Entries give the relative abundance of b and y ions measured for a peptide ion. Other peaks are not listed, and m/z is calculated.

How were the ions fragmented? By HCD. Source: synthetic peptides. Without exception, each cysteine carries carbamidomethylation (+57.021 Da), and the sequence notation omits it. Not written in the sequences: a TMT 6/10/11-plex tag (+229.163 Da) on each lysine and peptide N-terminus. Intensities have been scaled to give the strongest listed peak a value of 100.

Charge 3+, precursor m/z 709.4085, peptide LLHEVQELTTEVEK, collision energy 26
* 297.202(1%) = b3(2+)
* 302.697(1%) = y3(2+)
* 361.724(10%) = b4(2+)
* 376.276(23%) = y1
* 411.258(12%) = b5(2+)
* 417.742(3%) = y5(2+)
* 456.338(2%) = b2
* 468.266(2%) = y6(2+)
* 475.287(30%) = b6(2+)
* 505.318(62%) = y2
* 524.808(1%) = y7(2+)
* 539.808(100%) = b7(2+)
* 593.397(4%) = b3
* 596.350(78%) = b8(2+)
* 604.387(54%) = y3
* 646.874(38%) = b9(2+)
* 653.359(3%) = y9(2+)
* 697.398(32%) = b10(2+)
* 722.440(7%) = b4
* 733.429(36%) = y4
* 761.919(44%) = b11(2+)
* 811.454(21%) = b12(2+)
* 821.508(13%) = b5
* 834.477(42%) = y5
* 875.975(10%) = b13(2+)
* 935.525(40%) = y6
* 949.567(4%) = b6
* 1048.609(9%) = y7
* 1078.609(5%) = b7
* 1177.651(6%) = y8
* 1191.693(5%) = b8
* 1292.741(2%) = b9
* 1305.710(2%) = y9

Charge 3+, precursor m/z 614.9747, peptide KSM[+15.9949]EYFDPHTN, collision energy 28
* 133.061(1%) = y1
* 234.108(3%) = y2
* 371.167(2%) = y3
* 468.220(35%) = y4
* 475.773(1%) = b4(2+)
* 557.304(1%) = b5(2+)
* 688.352(100%) = b7(2+)
* 736.878(4%) = b8(2+)
* 805.408(2%) = b9(2+)

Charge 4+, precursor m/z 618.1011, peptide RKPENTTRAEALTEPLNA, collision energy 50
* 193.639(2%) = b1(2+)
* 204.098(53%) = y2
* 317.182(2%) = y3
* 323.880(3%) = b4(3+)
* 372.268(17%) = b2(2+)
* 386.271(38%) = b1
* 414.235(2%) = y4
* 420.795(2%) = b3(2+)
* 429.259(5%) = b7(3+)
* 481.293(13%) = b8(3+)
* 485.316(25%) = b4(2+)
* 504.972(10%) = b9(3+)
* 547.986(100%) = b10(3+)
* 571.665(38%) = b11(3+)
* 592.861(5%) = b6(2+)
* 609.360(16%) = b12(3+)
* 643.042(9%) = b13(3+)
* 643.385(14%) = b7(2+)
* 686.057(5%) = b14(3+)
* 718.407(3%) = b15(3+)
* 821.475(24%) = b10(2+)
* 856.994(12%) = b11(2+)
* 913.536(4%) = b12(2+)
* 964.060(3%) = b13(2+)
* 1285.675(4%) = y12

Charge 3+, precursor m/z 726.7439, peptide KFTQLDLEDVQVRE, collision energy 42
* 148.060(5%) = y1
* 294.218(15%) = b1(2+)
* 304.162(9%) = y2
* 367.752(14%) = b2(2+)
* 403.230(7%) = y3
* 418.276(31%) = b3(2+)
* 482.305(42%) = b4(2+)
* 531.289(7%) = y4
* 538.847(12%) = b5(2+)
* 587.428(13%) = b1
* 596.361(100%) = b6(2+)
* 630.357(60%) = y5
* 652.903(10%) = b7(2+)
* 734.497(6%) = b2
* 745.384(18%) = y6
* 774.937(35%) = b9(2+)
* 824.472(2%) = b10(2+)
* 835.544(3%) = b3
* 874.427(10%) = y7
* 963.603(5%) = b4
* 987.511(23%) = y8
* 1102.537(11%) = y9
* 1191.714(4%) = b6
* 1215.622(5%) = y10
* 1343.680(2%) = y11

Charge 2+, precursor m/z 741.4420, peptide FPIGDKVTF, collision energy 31
* 377.239(90%) = b1
* 474.291(3%) = b2
* 553.326(14%) = y8(2+)
* 558.845(11%) = b6(2+)
* 587.375(8%) = b3
* 608.379(24%) = b7(2+)
* 644.397(3%) = b4
* 658.903(24%) = b8(2+)
* 723.460(44%) = y4
* 759.424(34%) = b5
* 838.487(4%) = y5
* 895.509(17%) = y6
* 1008.593(5%) = y7
* 1105.646(100%) = y8

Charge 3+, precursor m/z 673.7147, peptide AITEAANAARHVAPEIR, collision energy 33
* 175.119(69%) = y1
* 288.203(100%) = y2
* 301.207(31%) = b1
* 411.235(4%) = y7(2+)
* 414.291(12%) = b2
* 514.298(12%) = y4
* 585.336(23%) = y5
* 599.841(15%) = b10(2+)
* 644.382(27%) = b4
* 668.370(31%) = b11(2+)
* 684.404(15%) = y6
* 688.381(12%) = y13(2+)
* 715.419(19%) = b5
* 717.904(15%) = b12(2+)
* 752.903(4%) = y14(2+)
* 753.423(27%) = b13(2+)
* 786.456(23%) = b6
* 803.426(15%) = y15(2+)
* 821.463(27%) = y7
* 859.968(8%) = y16(2+)
* 866.471(38%) = b15(2+)
* 900.499(12%) = b7
* 923.013(12%) = b16(2+)
* 971.536(12%) = b8
* 1042.573(8%) = b9

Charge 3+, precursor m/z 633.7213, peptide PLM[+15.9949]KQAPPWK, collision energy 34
* 330.208(12%) = y3(2+)
* 376.276(27%) = y1
* 378.734(52%) = y4(2+)
* 440.307(9%) = b2
* 472.804(6%) = b4(2+)
* 536.833(24%) = b5(2+)
* 562.355(12%) = y2
* 572.352(76%) = b6(2+)
* 620.878(6%) = b7(2+)
* 656.911(9%) = y7(2+)
* 659.408(42%) = y3
* 730.428(6%) = y8(2+)
* 756.461(100%) = y4
* 762.444(6%) = b9(2+)
* 827.498(12%) = y5
* 1143.696(3%) = b6